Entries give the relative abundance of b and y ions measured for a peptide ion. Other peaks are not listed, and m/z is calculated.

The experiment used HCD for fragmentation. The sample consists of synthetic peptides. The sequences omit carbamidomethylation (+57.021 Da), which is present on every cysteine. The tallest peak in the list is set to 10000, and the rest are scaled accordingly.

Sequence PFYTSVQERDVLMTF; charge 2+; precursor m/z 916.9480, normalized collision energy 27
```text
> 166.086 654 y1
> 245.128 5464 b2
> 267.134 5640 y2
> 398.174 1667 y3
> 408.192 2864 b3
> 509.239 1656 b4
> 511.258 313 y4
> 554.775 215 b9 2+
> 596.271 870 b5
> 612.288 3679 b10 2+
> 661.822 7866 b11 2+
> 695.340 679 b6
> 718.364 10000 b12 2+
> 783.885 3152 b13 2+
> 823.398 309 b7
> 834.409 2805 b14 2+
> 881.455 906 y7
> 1010.498 1071 y8
> 1108.542 272 b9
> 1138.556 2544 y9
> 1223.569 749 b10
> 1237.625 1415 y10
> 1322.638 3389 b11
> 1324.657 2004 y11
> 1425.704 2551 y12
> 1435.722 4314 b12
> 1566.762 2102 b13
> 1588.768 1840 y13
```

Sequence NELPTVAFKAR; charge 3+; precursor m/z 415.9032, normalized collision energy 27
```text
> 175.119 354 y1
> 244.093 1444 b2
> 246.156 229 y2
> 261.163 71 y4 2+
> 296.682 158 y5 2+
> 346.216 407 y6 2+
> 357.177 522 b3
> 374.251 494 y3
> 396.740 680 y7 2+
> 445.266 10000 y8 2+
> 501.808 1851 y9 2+
> 521.319 893 y4
> 566.330 110 y10 2+
> 592.357 1635 y5
> 691.425 1385 y6
> 792.473 1313 y7
> 889.525 364 y8
```

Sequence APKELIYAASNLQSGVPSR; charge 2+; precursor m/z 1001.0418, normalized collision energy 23
```text
> 175.119 385 y1
> 297.192 662 b3
> 359.204 10000 y3
> 426.235 1290 b4
> 515.294 647 y5
> 539.319 2164 b5
> 602.326 1990 y6
> 652.403 6270 b6
> 730.384 1567 y7
> 815.466 3901 b7
> 843.468 956 y8
> 886.503 3801 b8
> 916.997 5308 y17 2+
> 957.540 5225 b9
> 965.523 853 y18 2+
> 1044.543 6108 y10
> 1115.580 5737 y11
> 1158.615 770 b11
> 1186.617 5820 y12
> 1271.699 1292 b12
> 1349.681 8247 y13
> 1399.758 1672 b13
> 1462.765 3191 y14
> 1486.790 553 b14
> 1543.812 453 b15
> 1575.849 1511 y15
> 1642.880 9150 b16
> 1704.891 1643 y16
```

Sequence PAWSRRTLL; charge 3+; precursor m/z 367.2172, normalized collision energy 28
```text
> 132.102 191 y1
> 169.097 219 b2
> 245.186 54 y2
> 329.722 32 y5 2+
> 355.176 9 b3
> 373.238 204 y6 2+
> 377.709 14 b6 2+
> 428.233 57 b7 2+
> 466.277 2573 y7 2+
> 484.775 85 b8 2+
> 501.796 10000 y8 2+
> 658.436 8 y5
> 745.468 13 y6
> 855.458 34 b7
```

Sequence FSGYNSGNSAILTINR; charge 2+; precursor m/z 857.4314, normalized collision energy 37
```text
> 175.119 5278 y1
> 235.108 2915 b2
> 289.162 3574 y2
> 292.129 2175 b3
> 402.246 3604 y3
> 455.193 338 b4
> 503.294 8242 y4
> 616.378 9644 y5
> 729.462 5854 y6
> 800.499 5078 y7
> 887.531 6118 y8
> 1001.574 3655 y9
> 1058.595 9551 y10
> 1145.627 10000 y11
> 1259.670 9243 y12
> 1422.734 713 y13
> 1479.755 1292 y14
> 1566.787 391 y15
```

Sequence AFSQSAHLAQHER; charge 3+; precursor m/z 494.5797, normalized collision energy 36
```text
> 175.119 2844 y1
> 219.113 2338 b2
> 221.114 102 y3 2+
> 304.162 1519 y2
> 306.145 235 b3
> 320.662 104 y5 2+
> 377.204 273 y6 2+
> 441.220 2346 y3
> 445.733 4331 y7 2+
> 481.252 1299 y8 2+
> 524.768 2491 y9 2+
> 569.279 2566 y4
> 588.797 396 y10 2+
> 632.313 5806 y11 2+
> 640.316 10000 y5
> 705.847 515 y12 2+
> 753.400 8213 y6
> 890.459 4277 y7
> 961.496 1567 y8
> 1048.528 3174 y9
```

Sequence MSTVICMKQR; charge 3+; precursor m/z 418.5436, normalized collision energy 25
```text
> 175.119 852 y1
> 219.080 983 b2
> 303.178 735 y2
> 320.127 117 b3
> 361.675 1370 y5 2+
> 418.217 10000 y6 2+
> 431.272 606 y3
> 467.752 3242 y7 2+
> 518.276 4529 y8 2+
> 561.792 9224 y9 2+
> 722.344 3662 y5
> 835.428 2219 y6
> 934.496 542 y7
```